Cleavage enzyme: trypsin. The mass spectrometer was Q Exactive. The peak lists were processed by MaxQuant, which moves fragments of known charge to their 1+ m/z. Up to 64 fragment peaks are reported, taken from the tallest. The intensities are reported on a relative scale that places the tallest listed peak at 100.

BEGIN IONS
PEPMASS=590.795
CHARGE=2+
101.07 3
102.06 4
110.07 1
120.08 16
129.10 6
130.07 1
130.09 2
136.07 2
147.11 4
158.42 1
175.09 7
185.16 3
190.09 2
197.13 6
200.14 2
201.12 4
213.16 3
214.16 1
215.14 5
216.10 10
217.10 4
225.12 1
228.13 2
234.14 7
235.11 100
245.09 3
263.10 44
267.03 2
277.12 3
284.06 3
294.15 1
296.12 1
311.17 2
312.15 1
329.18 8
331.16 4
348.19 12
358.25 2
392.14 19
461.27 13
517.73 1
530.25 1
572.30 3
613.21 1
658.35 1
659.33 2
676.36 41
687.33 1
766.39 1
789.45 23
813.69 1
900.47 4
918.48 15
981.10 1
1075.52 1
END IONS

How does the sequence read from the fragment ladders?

The uncharged mass of the precursor at m/z 590.795 (2+) is 1179.575 Da.

y series, C-terminal residue first, counted from water plus a proton (19.018):
y1 147.11: +128.09 = K
y2 234.14: +87.03 = S
y3 348.19: +114.05 = N
y4 461.27: +113.08 = L/I
y6 676.36: +215.09 = perhaps N + T, or Q + S (order unknown)
y7 789.45: +113.09 = L/I
y8 918.48: +129.03 = E
Gap between the last y ion and the whole peptide (MH+): 262.10 = perhaps D + F (order unknown)

b ions in order from the N-terminus, measured from a proton (1.007):
b2 263.10: +262.09 = perhaps D + F, or M + M (order unknown)
b3 392.14: +129.04 = E

Result: <gap 262.09>EL<gap 215.09>LNSK, incomplete where a mass is shown. Mass does not tell L from I, so L stands for either.

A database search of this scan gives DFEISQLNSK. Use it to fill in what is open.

Gap 262.09 -> DF (262.095)
Gap 215.09 -> SQ (215.091)
Total: 1179.577 Da calculated, 1179.575 Da from the precursor.

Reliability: near certain
Ions assigned: 101.07 (immonium Q); 102.06 (immonium E); 120.08 (immonium F); 129.10 (y1-H2O); 130.09 (y1-NH3); 147.11 (y1); 200.14 (internal LN-CO); 201.12 (internal IS); 216.10 (internal SQ); 228.13 (internal LN); 234.14 (y2); 235.11 (a2); 245.09 (b2-H2O); 263.10 (b2); 277.12 (internal FE); 311.17 (internal ISQ-H2O); 329.18 (internal ISQ); 331.16 (y3-NH3); 348.19 (y3); 392.14 (b3); 461.27 (y4); 572.30 (y5-NH3); 658.35 (y6-H2O); 659.33 (y6-NH3); 676.36 (y6); 789.45 (y7); 918.48 (y8)